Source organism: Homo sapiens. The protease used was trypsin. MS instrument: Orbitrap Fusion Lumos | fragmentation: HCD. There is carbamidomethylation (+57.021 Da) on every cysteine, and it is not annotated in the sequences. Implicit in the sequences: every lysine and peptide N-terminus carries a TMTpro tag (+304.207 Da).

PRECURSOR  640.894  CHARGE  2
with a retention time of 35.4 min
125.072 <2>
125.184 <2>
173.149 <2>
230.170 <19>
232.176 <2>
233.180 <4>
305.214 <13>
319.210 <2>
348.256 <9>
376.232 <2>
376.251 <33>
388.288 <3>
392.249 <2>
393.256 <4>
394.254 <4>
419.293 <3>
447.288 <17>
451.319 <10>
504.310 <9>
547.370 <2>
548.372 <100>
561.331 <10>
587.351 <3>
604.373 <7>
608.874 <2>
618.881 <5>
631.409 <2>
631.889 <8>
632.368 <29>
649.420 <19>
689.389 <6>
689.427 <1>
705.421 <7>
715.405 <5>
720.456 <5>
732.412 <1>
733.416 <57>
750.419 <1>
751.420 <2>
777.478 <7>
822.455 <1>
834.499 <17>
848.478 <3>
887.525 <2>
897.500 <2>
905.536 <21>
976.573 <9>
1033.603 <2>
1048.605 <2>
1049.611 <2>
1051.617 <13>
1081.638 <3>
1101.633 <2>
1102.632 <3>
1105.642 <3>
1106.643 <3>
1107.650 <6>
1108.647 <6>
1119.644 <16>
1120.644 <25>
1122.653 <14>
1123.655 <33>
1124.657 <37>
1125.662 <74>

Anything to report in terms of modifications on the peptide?
No modifications to list.

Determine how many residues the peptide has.
8 residues long.

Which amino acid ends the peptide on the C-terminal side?
Lysine, symbol K.

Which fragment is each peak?
451.319	y1
548.372	y2
649.420	y3
720.456	y4
777.478	y5
834.499	y6
905.536	y7
376.251	b1
447.288	b2
504.310	b3
561.331	b4
632.368	b5
733.416	b6
631.409	y3-H2O
887.525	y7-H2O
715.405	b6-H2O
348.256	a1
419.293	a2
604.373	a5
705.421	a6
631.889	precursor-H2O++
305.214	cleaved tag

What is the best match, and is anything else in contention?
AAGGATPK [0.99]

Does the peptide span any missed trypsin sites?
Zero.

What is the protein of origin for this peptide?
Histone H1.2 (H1-2, P16403), residues 141 to 148.